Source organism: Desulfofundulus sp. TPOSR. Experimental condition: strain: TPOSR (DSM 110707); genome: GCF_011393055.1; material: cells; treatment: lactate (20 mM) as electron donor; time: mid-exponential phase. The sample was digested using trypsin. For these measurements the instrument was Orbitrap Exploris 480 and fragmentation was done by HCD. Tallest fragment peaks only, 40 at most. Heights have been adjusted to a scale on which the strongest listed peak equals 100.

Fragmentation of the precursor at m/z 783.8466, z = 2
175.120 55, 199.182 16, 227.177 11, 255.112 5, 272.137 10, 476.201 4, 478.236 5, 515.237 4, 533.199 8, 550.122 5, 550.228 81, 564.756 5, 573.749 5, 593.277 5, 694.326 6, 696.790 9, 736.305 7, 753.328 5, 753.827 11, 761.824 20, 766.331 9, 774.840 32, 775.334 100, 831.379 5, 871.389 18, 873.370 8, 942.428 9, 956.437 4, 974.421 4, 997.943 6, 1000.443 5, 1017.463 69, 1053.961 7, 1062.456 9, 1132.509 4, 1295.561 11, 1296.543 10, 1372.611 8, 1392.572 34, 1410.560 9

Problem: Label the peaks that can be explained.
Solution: 175.120 is y(1), 593.277 is y(5), 694.326 is y(6), 831.379 is y(7), 1017.463 is y(8), 1132.509 is y(9), 1295.561 is y(10), 1410.560 is y(11), 272.137 is b(2), 550.228 is b(4), 736.305 is b(5), 873.370 is b(6), 974.421 is b(7), 573.749 is b(9)++, 1392.572 is b(11), 696.790 is b(11)++, 1000.443 is y(8)-NH3, 255.112 is b(2)-NH3, 533.199 is b(4)-NH3, 564.756 is b(9)-H2O++, 774.840 is prec-H2O++, 775.334 is prec-NH3++

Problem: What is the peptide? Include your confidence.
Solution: RDYDWHTTAMDR
Reliability: 99%

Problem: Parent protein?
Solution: [FeFe] hydrogenase H-cluster radical SAM maturase HydG (hydG, A0A6N7IM16, Desulfofundulus thermobenzoicus), residues 213 to 224 (shared; other genes: 1).

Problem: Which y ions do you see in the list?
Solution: y1, y5, y6, y7, y8, y9, y10 and y11.

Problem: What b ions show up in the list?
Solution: b2, b4, b5, b6, b7, b9 and b11.

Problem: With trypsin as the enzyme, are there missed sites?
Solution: After R1; 1 in total.